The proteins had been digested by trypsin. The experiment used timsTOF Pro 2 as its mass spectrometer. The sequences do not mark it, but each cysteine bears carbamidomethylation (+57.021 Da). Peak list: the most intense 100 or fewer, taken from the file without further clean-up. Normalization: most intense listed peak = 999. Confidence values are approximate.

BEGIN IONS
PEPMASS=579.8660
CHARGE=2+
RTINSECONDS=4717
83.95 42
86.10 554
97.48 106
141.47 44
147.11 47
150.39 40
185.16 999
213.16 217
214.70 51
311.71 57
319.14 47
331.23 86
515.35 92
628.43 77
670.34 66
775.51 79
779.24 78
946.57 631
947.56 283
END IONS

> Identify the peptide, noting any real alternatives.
{"LVGNFLLAAIK": 0.99}

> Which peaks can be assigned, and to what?
y1 (147.11), y3 (331.23), y5 (515.35), y6 (628.43), y7 (775.51), y9 (946.57), b2 (213.16), a2 (185.16), internal-GNF (319.14), Imm-L/I (86.10)